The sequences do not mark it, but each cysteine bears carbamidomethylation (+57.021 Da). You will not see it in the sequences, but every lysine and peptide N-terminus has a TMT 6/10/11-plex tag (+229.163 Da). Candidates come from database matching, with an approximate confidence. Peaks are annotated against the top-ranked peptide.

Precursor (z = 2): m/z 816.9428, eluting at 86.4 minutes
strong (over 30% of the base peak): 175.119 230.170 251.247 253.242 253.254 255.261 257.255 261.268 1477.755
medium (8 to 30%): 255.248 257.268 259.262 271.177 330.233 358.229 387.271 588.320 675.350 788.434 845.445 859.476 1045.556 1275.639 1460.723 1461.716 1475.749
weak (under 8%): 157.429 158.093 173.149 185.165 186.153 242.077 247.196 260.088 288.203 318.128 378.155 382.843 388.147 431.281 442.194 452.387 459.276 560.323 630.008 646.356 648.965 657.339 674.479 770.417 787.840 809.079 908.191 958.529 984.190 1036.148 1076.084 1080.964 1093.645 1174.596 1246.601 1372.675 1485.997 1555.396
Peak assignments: 175.119 y1 +R | 288.203 y2 +I | 387.271 y3 +V | 646.356 y6 +GSD | 845.445 y8 +AQ | 958.529 y9 +L | 1045.556 y10 +S | 1174.596 y11 +E | 1275.639 y12 +T | 358.229 b1 +Q | 459.276 b2 +T | 588.320 b3 +E | 675.350 b4 +S | 788.434 b5 +L | 859.476 b6 +A | 1246.601 b10 | 158.093 y1-NH3 | 271.177 y2-NH3 | 657.339 b4-H2O | 770.417 b5-H2O | 330.233 a1 | 431.281 a2 | 560.323 a3 | 242.077 int. GSD-H2O | 260.088 int. GSD | 318.128 int. TES | 388.147 int. QGSD | 230.170 intact tag
Sequence: QTESLAQGSDVIR - firm
Modifications: only the fixed ones
Elemental formula: C65[13C]4H118N19[15N]O25
Precursor mass error: +1.8 ppm
Explained intensity: 40%
Cleavages seen: 10 of 12
From protein: Uncharacterized protein (MGAL_10B057100, A0A8B6GU54)
Position in protein: 161-173
Measured neutral mass: 1631.871 Da

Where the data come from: Sample origin: Mytilus galloprovincialis. Proteolysis was carried out with trypsin. Tandem mass spectra were obtained on LTQ Orbitrap Elite.